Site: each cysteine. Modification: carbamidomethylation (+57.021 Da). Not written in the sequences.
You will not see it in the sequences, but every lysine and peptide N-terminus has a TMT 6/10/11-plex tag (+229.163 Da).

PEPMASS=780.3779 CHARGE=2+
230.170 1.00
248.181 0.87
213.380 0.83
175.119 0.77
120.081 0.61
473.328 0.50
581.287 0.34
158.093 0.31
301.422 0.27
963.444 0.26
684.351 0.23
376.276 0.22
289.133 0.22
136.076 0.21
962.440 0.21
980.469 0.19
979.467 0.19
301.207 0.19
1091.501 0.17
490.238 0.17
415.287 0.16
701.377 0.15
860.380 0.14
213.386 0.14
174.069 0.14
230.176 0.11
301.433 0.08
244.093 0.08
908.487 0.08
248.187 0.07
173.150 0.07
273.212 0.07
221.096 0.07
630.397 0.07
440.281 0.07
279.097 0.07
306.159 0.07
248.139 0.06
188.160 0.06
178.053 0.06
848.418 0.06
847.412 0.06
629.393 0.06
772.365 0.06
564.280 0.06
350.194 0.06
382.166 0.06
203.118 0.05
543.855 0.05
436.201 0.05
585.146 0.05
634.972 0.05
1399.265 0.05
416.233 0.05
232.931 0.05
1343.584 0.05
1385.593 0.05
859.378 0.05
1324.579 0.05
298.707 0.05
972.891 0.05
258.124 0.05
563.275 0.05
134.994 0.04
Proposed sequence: AREDYDQFMR
Confidence in the match: high
PTMs: only the fixed ones; Elemental formula: C64[13C]4H103N18[15N]O21S; Precursor mass error: +0.7 ppm; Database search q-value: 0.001; From protein: Prickle-like protein 2 (Prickle2, Q80Y24); Organism: Mus musculus
Peak identities:
m/z 175.119: y1 +R
m/z 306.159: y2 +M
m/z 581.287: y4 +QF
m/z 859.378: y6 +YD
m/z 301.207: b1 +A
m/z 701.377: b4 +RED
m/z 979.467: b6 +YD
m/z 490.238: b6++
m/z 158.093: y1-NH3
m/z 289.133: y2-NH3
m/z 436.201: y3-NH3
m/z 563.275: y4-H2O
m/z 440.281: b2-NH3
m/z 684.351: b4-NH3
m/z 847.412: b5-NH3
m/z 962.440: b6-NH3
m/z 273.212: a1
m/z 120.081: imm. F
m/z 136.076: imm. Y
m/z 230.170: cleaved tag
m/z 848.418: b5-NH3 13C
m/z 980.469: b6 13C

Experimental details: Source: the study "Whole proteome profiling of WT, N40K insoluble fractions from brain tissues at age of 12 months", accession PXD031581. The sample comes from Mus musculus. The sample: run type: fraction series; material: hippocampus; time: 12 months of age; extract: RIPA-insoluble fraction (8 M urea, 2% SDS); tmt mix: wild type and N40K transgenic; fraction: 29. Digest: trypsin. Spectra were acquired by HCD fragmentation; the instrument was Q Exactive HF.